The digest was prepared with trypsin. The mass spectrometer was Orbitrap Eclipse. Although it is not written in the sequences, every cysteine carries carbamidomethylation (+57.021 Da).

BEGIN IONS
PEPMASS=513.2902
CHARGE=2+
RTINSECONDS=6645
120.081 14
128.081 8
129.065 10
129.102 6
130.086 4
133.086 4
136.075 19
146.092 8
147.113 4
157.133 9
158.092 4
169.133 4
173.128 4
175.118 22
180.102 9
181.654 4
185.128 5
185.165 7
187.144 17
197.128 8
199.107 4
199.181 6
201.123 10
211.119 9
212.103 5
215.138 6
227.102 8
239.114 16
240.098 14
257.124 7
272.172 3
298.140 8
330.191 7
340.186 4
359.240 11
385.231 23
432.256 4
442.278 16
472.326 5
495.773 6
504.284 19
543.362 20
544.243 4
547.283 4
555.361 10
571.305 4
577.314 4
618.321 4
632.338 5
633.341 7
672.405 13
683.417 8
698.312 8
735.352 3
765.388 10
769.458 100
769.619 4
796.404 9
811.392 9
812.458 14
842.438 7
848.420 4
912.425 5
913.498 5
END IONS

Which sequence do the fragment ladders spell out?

Neutral mass 1024.566 Da (precursor m/z 513.2902, 2+).

y series (read from the C-terminus; start 19.018, water plus a proton):
y1 175.118: +156.100 = R
y3 359.240: +184.122 = a gap consistent with A + L/I
y4 472.326: +113.086 = L/I
y5 543.362: +71.036 = A
y6 672.405: +129.043 = E
y7 769.458: +97.053 = P
What remains between the final y ion and the whole peptide (MH+)? 256.12 = a mass that would fit Q + Q

Reading, N- to C-terminus: [gap 256.12]PEAL[gap 184.122]R (unresolved stretches are given as masses). Any L could be I.

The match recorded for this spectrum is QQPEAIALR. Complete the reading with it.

The gap of 256.12 is QQ, calculated 256.117.
The gap of 184.122 is AL, calculated 184.121.
Calculated mass 1024.567 Da; observed 1024.566 Da.

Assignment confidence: 99%
Peak annotations:
157.133: internal AI-CO
158.092: y1-NH3
175.118: y1
185.128: internal AI
199.107: internal PE-CO
227.102: internal PE
239.114: b2-H2O
240.098: b2-NH3
257.124: b2
298.140: internal PEA
359.240: y3
385.231: y7²⁺
472.326: y4
504.284: parent-H2O²⁺
543.362: y5
672.405: y6
769.458: y7
Probable co-eluting peptide: LTEQLPVAR (2+), giving b2 215.138, y4 442.278, y5 555.361, y6 683.417, y7 812.458